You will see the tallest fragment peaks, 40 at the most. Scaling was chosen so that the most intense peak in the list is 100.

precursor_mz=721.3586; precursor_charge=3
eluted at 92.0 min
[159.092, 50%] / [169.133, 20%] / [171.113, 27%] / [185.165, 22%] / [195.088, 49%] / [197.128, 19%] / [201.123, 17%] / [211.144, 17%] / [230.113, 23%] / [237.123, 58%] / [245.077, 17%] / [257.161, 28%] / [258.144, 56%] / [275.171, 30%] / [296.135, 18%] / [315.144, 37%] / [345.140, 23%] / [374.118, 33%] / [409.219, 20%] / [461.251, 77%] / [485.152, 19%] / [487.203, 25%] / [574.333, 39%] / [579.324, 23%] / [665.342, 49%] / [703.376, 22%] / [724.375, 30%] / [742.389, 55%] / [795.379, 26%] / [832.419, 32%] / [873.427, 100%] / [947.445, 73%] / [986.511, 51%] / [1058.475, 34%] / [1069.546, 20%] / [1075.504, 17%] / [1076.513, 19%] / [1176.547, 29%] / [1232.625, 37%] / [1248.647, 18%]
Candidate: AVIGHTYMLTQDEELWQK (high)
Modified residues: none | Formula: C97H148N24O30S | Error: +1.2 ppm | Bond coverage: 12 of 17 | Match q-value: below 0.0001 | Organism: Dicentrarchus labrax | Measured neutral mass: 2161.054 Da
Peak assignments: {"Imm-W": 159.092, "b2": 171.113, "int. GH": 195.088, "int. TQ": 230.113, "int. DE": 245.077, "y2-H2O": 257.161, "y2-NH3": 258.144, "y2": 275.171, "int. GHT": 296.135, "int. WQ": 315.144, "int. TQD": 345.140, "int. DEE": 374.118, "int. IGHT": 409.219, "y3": 461.251, "int. DEEL": 487.203, "y4": 574.333, "b6": 579.324, "y5": 703.376, "b7-H2O": 724.375, "b7": 742.389, "y6": 832.419, "b8": 873.427, "y7": 947.445, "b9": 986.511, "y8-NH3": 1058.475, "b10-H2O": 1069.546, "y8": 1075.504, "y8 13C": 1076.513, "y9": 1176.547}

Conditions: The origin of the sample is Dicentrarchus labrax. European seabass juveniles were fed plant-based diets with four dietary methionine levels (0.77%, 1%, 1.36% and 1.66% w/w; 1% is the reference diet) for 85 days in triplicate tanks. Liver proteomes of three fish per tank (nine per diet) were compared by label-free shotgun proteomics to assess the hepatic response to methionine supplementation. Sample details: material: liver; time: 85 days of feeding. Protease for the digest: trypsin. The instrument in this experiment was Q Exactive.